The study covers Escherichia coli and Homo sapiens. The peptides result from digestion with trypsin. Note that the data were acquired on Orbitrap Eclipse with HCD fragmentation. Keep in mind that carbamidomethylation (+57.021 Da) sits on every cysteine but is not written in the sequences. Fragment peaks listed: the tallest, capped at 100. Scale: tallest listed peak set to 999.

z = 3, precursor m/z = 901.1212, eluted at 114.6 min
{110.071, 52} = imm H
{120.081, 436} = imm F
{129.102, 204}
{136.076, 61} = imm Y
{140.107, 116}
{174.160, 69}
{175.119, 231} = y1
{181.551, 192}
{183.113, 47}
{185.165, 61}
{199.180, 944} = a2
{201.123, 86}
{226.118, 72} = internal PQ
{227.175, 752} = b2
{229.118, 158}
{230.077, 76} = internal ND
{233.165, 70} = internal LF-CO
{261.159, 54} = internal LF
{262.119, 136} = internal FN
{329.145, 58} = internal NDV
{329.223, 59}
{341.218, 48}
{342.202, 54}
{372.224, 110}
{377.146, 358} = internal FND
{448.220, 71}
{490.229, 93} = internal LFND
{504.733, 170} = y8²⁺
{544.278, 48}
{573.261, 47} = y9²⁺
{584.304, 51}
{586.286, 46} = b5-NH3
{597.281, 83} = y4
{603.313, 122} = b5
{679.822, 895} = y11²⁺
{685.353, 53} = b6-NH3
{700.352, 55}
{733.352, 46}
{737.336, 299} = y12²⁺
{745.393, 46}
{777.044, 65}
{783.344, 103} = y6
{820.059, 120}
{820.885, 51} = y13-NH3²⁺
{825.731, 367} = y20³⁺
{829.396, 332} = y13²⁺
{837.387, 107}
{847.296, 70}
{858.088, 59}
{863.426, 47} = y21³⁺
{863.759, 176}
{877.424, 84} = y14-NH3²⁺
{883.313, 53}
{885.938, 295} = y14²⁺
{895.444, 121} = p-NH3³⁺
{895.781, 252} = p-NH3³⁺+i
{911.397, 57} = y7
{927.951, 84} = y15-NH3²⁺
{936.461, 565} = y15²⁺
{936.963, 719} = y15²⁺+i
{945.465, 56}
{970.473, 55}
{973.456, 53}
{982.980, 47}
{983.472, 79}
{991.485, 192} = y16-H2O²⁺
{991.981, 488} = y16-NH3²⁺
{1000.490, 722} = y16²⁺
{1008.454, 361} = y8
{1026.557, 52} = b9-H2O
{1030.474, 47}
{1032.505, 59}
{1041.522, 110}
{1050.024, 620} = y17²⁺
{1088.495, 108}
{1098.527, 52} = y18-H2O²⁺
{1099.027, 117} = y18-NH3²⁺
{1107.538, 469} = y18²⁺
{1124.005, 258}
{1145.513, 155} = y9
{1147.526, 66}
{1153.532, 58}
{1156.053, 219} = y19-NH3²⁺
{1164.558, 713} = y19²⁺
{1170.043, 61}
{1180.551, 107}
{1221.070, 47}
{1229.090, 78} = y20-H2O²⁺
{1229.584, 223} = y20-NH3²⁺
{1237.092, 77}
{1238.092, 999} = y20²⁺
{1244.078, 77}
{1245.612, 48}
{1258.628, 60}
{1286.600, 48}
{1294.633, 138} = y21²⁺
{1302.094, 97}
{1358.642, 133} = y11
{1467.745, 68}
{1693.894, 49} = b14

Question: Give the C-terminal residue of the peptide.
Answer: That is arginine (R).

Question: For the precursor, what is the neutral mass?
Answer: Mass (neutral) 2700.342 Da, computed as (m/z − 1.00728) × 3.

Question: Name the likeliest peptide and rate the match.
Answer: LLFNDVQTLK(+56.03)DGRHPQGEQMYR
Match probability: 0.90